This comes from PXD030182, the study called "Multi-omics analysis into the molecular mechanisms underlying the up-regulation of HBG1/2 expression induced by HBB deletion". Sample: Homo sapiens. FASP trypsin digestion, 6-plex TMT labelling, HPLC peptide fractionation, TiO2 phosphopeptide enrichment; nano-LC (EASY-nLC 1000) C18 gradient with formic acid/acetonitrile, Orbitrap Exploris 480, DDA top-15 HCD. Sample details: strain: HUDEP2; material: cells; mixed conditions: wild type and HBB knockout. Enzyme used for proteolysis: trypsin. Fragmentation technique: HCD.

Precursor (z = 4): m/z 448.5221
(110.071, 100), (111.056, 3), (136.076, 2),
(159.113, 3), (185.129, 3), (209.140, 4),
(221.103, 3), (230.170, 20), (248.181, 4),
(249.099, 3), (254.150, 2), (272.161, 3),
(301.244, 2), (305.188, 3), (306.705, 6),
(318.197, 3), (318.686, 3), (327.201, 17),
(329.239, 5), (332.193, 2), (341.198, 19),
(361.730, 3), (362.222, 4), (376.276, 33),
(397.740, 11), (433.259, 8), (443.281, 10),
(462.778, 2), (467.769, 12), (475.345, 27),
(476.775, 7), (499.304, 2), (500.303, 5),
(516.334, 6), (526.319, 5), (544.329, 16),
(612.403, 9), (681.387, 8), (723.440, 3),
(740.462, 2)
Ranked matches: {"[TMT6plex]-VNTHLASVQHVK[TMT6plex]": 0.99}
Formula: C74[13C]8H137N21[15N]2O21; Monoisotopic mass: 1790.0568 Da; Precursor mass error: +1.4 ppm; Matched intensity: 85%; Cleavages seen: 11 of 11; Species: Homo sapiens; Measured neutral mass: 1790.059 Da; Order not fixed by the main ion series: none
Assigned peaks:
110.071	immonium H
185.129	int LA
230.170	whole tag
254.150	int LAS-H2O
272.161	int LAS
301.244	a1+
306.705	y3++
329.239	b1+
332.193	b4-H2O++
341.198	b4++
362.222	y4-NH3++
376.276	y1+
397.740	b5++
433.259	b6++
443.281	b2+
467.769	b7-H2O++
475.345	y2+
476.775	b7++
499.304	y7++
516.334	a3+
526.319	b3-H2O+
544.329	b3+
612.403	y3+
681.387	b4+
723.440	y4-NH3+
740.462	y4+